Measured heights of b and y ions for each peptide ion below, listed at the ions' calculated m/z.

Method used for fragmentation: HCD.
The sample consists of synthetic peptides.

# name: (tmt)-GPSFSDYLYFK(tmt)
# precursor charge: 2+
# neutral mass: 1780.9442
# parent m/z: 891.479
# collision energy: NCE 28
mz=287.192 | rel_int=32.0 | assignment=b1
mz=376.276 | rel_int=49.0 | assignment=y1
mz=471.276 | rel_int=7.0 | assignment=b3
mz=523.344 | rel_int=47.0 | assignment=y2
mz=618.345 | rel_int=19.0 | assignment=b4
mz=686.407 | rel_int=40.0 | assignment=y3
mz=705.377 | rel_int=9.0 | assignment=b5
mz=748.387 | rel_int=7.0 | assignment=y10 2+
mz=799.492 | rel_int=15.0 | assignment=y4
mz=820.404 | rel_int=100.0 | assignment=b6
mz=962.555 | rel_int=83.0 | assignment=y5
mz=983.467 | rel_int=16.0 | assignment=b7
mz=1077.582 | rel_int=7.0 | assignment=y6
mz=1096.551 | rel_int=28.0 | assignment=b8
mz=1164.614 | rel_int=15.0 | assignment=y7
mz=1259.615 | rel_int=22.0 | assignment=b9
mz=1311.682 | rel_int=5.0 | assignment=y8
mz=1406.683 | rel_int=16.0 | assignment=b10
mz=1495.767 | rel_int=15.0 | assignment=y10

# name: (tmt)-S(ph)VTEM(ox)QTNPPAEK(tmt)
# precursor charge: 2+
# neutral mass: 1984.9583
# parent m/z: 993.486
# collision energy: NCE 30
mz=376.276 | rel_int=24.0 | assignment=y1
mz=397.169 | rel_int=10.0 | assignment=b1
mz=496.237 | rel_int=2.0 | assignment=b2
mz=505.318 | rel_int=7.0 | assignment=y2
mz=576.355 | rel_int=3.0 | assignment=y3
mz=673.408 | rel_int=14.0 | assignment=y4
mz=726.327 | rel_int=7.0 | assignment=b4
mz=770.461 | rel_int=100.0 | assignment=y5
mz=873.363 | rel_int=3.0 | assignment=b5
mz=884.504 | rel_int=14.0 | assignment=y6
mz=985.552 | rel_int=10.0 | assignment=y7
mz=1001.421 | rel_int=3.0 | assignment=b6
mz=1102.469 | rel_int=1.0 | assignment=b7
mz=1113.610 | rel_int=3.0 | assignment=y8
mz=1216.512 | rel_int=11.0 | assignment=b8
mz=1260.646 | rel_int=2.0 | assignment=y9
mz=1389.688 | rel_int=2.0 | assignment=y10
mz=1490.736 | rel_int=3.0 | assignment=y11
mz=1589.804 | rel_int=1.0 | assignment=y12
mz=1610.697 | rel_int=1.0 | assignment=b12

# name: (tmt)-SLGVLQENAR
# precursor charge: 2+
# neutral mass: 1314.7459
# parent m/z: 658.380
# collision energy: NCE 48
mz=175.119 | rel_int=79.0 | assignment=y1
mz=246.156 | rel_int=20.0 | assignment=y2
mz=317.202 | rel_int=64.0 | assignment=b1
mz=360.199 | rel_int=32.0 | assignment=y3
mz=430.286 | rel_int=25.0 | assignment=b2
mz=487.308 | rel_int=100.0 | assignment=b3
mz=489.242 | rel_int=6.0 | assignment=y4
mz=586.376 | rel_int=77.0 | assignment=b4
mz=617.300 | rel_int=4.0 | assignment=y5
mz=699.460 | rel_int=20.0 | assignment=b5
mz=730.384 | rel_int=4.0 | assignment=y6
mz=827.519 | rel_int=6.0 | assignment=b6
mz=829.453 | rel_int=1.0 | assignment=y7
mz=886.474 | rel_int=6.0 | assignment=y8
mz=956.561 | rel_int=1.0 | assignment=b7
mz=999.558 | rel_int=3.0 | assignment=y9

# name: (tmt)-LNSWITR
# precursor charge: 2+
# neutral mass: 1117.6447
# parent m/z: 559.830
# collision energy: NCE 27
mz=175.119 | rel_int=100.0 | assignment=y1
mz=276.167 | rel_int=11.0 | assignment=y2
mz=343.254 | rel_int=38.0 | assignment=b1
mz=457.297 | rel_int=8.0 | assignment=b2
mz=544.329 | rel_int=24.0 | assignment=b3
mz=575.330 | rel_int=6.0 | assignment=y4
mz=662.362 | rel_int=7.0 | assignment=y5
mz=730.409 | rel_int=46.0 | assignment=b4
mz=776.405 | rel_int=35.0 | assignment=y6
mz=843.493 | rel_int=57.0 | assignment=b5
mz=944.540 | rel_int=47.0 | assignment=b6

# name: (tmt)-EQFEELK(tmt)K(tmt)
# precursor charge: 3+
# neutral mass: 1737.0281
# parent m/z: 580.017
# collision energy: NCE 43
mz=359.213 | rel_int=100.0 | assignment=b1
mz=367.270 | rel_int=9.0 | assignment=y2 2+
mz=376.276 | rel_int=91.0 | assignment=y1
mz=423.812 | rel_int=25.0 | assignment=y3 2+
mz=487.271 | rel_int=69.0 | assignment=b2
mz=488.334 | rel_int=12.0 | assignment=y4 2+
mz=552.855 | rel_int=10.0 | assignment=y5 2+
mz=626.389 | rel_int=8.0 | assignment=y6 2+
mz=634.340 | rel_int=28.0 | assignment=b3
mz=733.534 | rel_int=13.0 | assignment=y2
mz=763.382 | rel_int=32.0 | assignment=b4
mz=846.618 | rel_int=7.0 | assignment=y3
mz=892.425 | rel_int=38.0 | assignment=b5
mz=975.660 | rel_int=4.0 | assignment=y4
mz=1005.509 | rel_int=18.0 | assignment=b6
mz=1104.703 | rel_int=3.0 | assignment=y5

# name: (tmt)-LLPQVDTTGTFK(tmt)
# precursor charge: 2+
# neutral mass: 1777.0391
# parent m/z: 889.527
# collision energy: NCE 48
mz=343.254 | rel_int=100.0 | assignment=b1
mz=376.276 | rel_int=16.0 | assignment=y1
mz=456.338 | rel_int=27.0 | assignment=b2
mz=523.344 | rel_int=9.0 | assignment=y2
mz=553.391 | rel_int=1.0 | assignment=b3
mz=624.392 | rel_int=3.0 | assignment=y3
mz=681.413 | rel_int=7.0 | assignment=y4
mz=782.461 | rel_int=3.0 | assignment=y5
mz=883.509 | rel_int=3.0 | assignment=y6
mz=895.545 | rel_int=1.0 | assignment=b6
mz=998.536 | rel_int=1.0 | assignment=y7

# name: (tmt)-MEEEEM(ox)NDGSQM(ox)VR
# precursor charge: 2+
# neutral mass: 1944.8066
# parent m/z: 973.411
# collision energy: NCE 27
mz=175.119 | rel_int=24.0 | assignment=y1
mz=274.187 | rel_int=5.0 | assignment=y2
mz=361.211 | rel_int=18.0 | assignment=b1
mz=490.253 | rel_int=19.0 | assignment=b2
mz=619.296 | rel_int=21.0 | assignment=b3
mz=693.335 | rel_int=100.0 | assignment=y6
mz=748.339 | rel_int=13.0 | assignment=b4
mz=808.362 | rel_int=5.0 | assignment=y7
mz=877.381 | rel_int=23.0 | assignment=b5
mz=922.405 | rel_int=5.0 | assignment=y8
mz=1024.417 | rel_int=3.0 | assignment=b6
mz=1069.440 | rel_int=4.0 | assignment=y9
mz=1198.483 | rel_int=6.0 | assignment=y10
mz=1253.486 | rel_int=46.0 | assignment=b8
mz=1327.525 | rel_int=4.0 | assignment=y11

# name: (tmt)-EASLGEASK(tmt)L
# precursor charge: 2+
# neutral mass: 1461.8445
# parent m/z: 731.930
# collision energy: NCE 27
mz=359.213 | rel_int=59.0 | assignment=b1
mz=430.250 | rel_int=40.0 | assignment=b2
mz=489.360 | rel_int=13.0 | assignment=y2
mz=517.282 | rel_int=34.0 | assignment=b3
mz=576.392 | rel_int=20.0 | assignment=y3
mz=630.366 | rel_int=47.0 | assignment=b4
mz=647.429 | rel_int=44.0 | assignment=y4
mz=666.382 | rel_int=100.0 | assignment=b9 2+
mz=687.387 | rel_int=15.0 | assignment=b5
mz=776.472 | rel_int=12.0 | assignment=y5
mz=816.430 | rel_int=38.0 | assignment=b6
mz=833.493 | rel_int=56.0 | assignment=y6
mz=887.467 | rel_int=14.0 | assignment=b7
mz=946.577 | rel_int=15.0 | assignment=y7
mz=1033.609 | rel_int=22.0 | assignment=y8
mz=1104.646 | rel_int=31.0 | assignment=y9

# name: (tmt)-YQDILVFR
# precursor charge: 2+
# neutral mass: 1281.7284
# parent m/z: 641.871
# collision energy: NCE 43
mz=175.119 | rel_int=69.0 | assignment=y1
mz=322.187 | rel_int=14.0 | assignment=y2
mz=393.234 | rel_int=21.0 | assignment=b1
mz=421.256 | rel_int=7.0 | assignment=y3
mz=521.292 | rel_int=13.0 | assignment=b2
mz=534.340 | rel_int=6.0 | assignment=y4
mz=636.319 | rel_int=100.0 | assignment=b3
mz=647.424 | rel_int=42.0 | assignment=y5
mz=749.403 | rel_int=41.0 | assignment=b4
mz=762.451 | rel_int=5.0 | assignment=y6
mz=862.487 | rel_int=23.0 | assignment=b5
mz=890.509 | rel_int=5.0 | assignment=y7
mz=961.556 | rel_int=4.0 | assignment=b6

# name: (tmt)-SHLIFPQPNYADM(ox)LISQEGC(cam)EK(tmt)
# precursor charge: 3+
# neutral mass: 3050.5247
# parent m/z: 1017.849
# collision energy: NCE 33
mz=340.718 | rel_int=6.0 | assignment=b4 2+
mz=376.276 | rel_int=45.0 | assignment=y1
mz=414.252 | rel_int=8.0 | assignment=b5 2+
mz=454.261 | rel_int=15.0 | assignment=b2
mz=505.318 | rel_int=11.0 | assignment=y2
mz=526.808 | rel_int=12.0 | assignment=b7 2+
mz=567.345 | rel_int=40.0 | assignment=b3
mz=632.356 | rel_int=14.0 | assignment=b9 2+
mz=665.349 | rel_int=9.0 | assignment=y3
mz=680.429 | rel_int=76.0 | assignment=b4
mz=713.888 | rel_int=15.0 | assignment=b10 2+
mz=722.370 | rel_int=54.0 | assignment=y4
mz=749.406 | rel_int=8.0 | assignment=b11 2+
mz=806.920 | rel_int=42.0 | assignment=b12 2+
mz=827.498 | rel_int=93.0 | assignment=b5
mz=851.413 | rel_int=37.0 | assignment=y5
mz=880.437 | rel_int=37.0 | assignment=b13 2+
mz=936.979 | rel_int=9.0 | assignment=b14 2+
mz=979.472 | rel_int=23.0 | assignment=y6
mz=1000.469 | rel_int=10.0 | assignment=y15 2+
mz=1052.609 | rel_int=55.0 | assignment=b7
mz=1066.504 | rel_int=100.0 | assignment=y7
mz=1179.588 | rel_int=29.0 | assignment=y8
mz=1263.705 | rel_int=5.0 | assignment=b9
mz=1292.672 | rel_int=6.0 | assignment=y9

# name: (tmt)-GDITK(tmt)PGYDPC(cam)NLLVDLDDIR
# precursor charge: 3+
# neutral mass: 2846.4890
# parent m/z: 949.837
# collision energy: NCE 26
mz=288.203 | rel_int=26.7 | assignment=y2
mz=487.308 | rel_int=6.7 | assignment=b5 2+
mz=631.341 | rel_int=6.7 | assignment=y5
mz=703.390 | rel_int=100.0 | assignment=b9 2+
mz=945.495 | rel_int=6.7 | assignment=b13 2+
mz=1109.085 | rel_int=6.7 | assignment=b16 2+
mz=1280.654 | rel_int=13.3 | assignment=b19 2+
mz=1281.160 | rel_int=13.3 | assignment=y20 2+
mz=1442.731 | rel_int=13.3 | assignment=y12